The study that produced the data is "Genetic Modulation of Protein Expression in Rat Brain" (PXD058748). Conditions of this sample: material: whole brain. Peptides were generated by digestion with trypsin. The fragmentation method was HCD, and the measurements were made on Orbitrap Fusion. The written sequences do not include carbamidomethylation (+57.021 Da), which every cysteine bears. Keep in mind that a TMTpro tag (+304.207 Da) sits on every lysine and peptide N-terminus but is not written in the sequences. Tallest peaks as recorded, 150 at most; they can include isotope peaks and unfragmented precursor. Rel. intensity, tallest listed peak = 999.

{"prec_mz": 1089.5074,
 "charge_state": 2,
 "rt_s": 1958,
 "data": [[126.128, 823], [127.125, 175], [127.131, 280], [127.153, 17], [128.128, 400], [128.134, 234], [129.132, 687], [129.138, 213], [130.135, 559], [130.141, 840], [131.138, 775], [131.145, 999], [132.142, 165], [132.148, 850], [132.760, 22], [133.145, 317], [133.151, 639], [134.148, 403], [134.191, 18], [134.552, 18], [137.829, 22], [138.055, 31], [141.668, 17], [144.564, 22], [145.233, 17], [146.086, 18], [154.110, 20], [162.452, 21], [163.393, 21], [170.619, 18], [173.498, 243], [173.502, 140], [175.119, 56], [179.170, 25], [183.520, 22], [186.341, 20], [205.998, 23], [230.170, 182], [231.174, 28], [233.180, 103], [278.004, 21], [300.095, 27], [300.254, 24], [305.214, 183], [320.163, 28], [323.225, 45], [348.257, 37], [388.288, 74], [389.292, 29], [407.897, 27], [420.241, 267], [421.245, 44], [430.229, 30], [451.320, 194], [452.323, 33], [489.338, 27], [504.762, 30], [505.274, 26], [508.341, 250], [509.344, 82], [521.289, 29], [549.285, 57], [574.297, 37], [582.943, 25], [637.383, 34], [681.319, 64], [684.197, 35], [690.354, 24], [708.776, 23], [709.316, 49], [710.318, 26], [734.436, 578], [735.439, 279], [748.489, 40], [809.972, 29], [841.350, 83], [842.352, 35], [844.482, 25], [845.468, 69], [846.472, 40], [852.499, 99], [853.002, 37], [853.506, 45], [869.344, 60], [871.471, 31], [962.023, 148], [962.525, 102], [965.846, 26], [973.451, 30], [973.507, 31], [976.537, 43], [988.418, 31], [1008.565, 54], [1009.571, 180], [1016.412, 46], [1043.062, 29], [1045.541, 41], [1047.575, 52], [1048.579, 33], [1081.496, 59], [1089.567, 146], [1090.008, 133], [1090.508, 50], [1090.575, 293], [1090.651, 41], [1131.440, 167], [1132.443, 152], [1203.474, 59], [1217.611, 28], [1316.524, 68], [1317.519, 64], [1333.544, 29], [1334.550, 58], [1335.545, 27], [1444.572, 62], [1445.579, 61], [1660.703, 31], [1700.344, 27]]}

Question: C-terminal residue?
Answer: The residue is lysine (K).

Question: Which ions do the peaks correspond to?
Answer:
tag reporter 131.145
tag reporter 132.148
tag reporter 130.141
tag reporter 126.128
tag reporter 131.138
tag reporter 129.132
tag reporter 133.151
y4+ 734.436
tag reporter 130.135
tag reporter 134.148
tag reporter 128.128
tag reporter 133.145
tag reporter 127.131
y4+ M+1 735.439
b1+ 420.241
y2+ 508.341
tag reporter 128.134
tag reporter 129.138
y1+ 451.320
whole tag 305.214
tag reporter 127.125
b6+ 1131.440
tag reporter 132.142
b6+ M+1 1132.443
a4+ 841.350
y2+ M+1 509.344
y5-NH3+ 845.468
b8+ 1316.524
b8+ M+1 1317.519
a3+ 681.319
b9+ 1444.572
b9+ M+1 1445.579
b4+ 869.344
b2+ 549.285
y7+ 1047.575
b3+ 709.316
b5+ 1016.412
b1+ M+1 421.245
y6+ 976.537
y5-NH3+ M+1 846.472
a4+ M+1 842.352
y3+ 637.383
y7+ M+1 1048.579
y1+ M+1 452.323
a5+ 988.418
a2+ 521.289
b3+ M+1 710.318
y5-H2O+ 844.482

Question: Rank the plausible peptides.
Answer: DECCFDANQPEGK 99%

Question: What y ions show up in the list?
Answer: y1, y2, y3, y4, y6 and y7.

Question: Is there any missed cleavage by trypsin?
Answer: None present.

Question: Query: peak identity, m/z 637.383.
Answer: The ion y3+ accounts for m/z 637.383: the last 3 residues (EGK), charge 1+.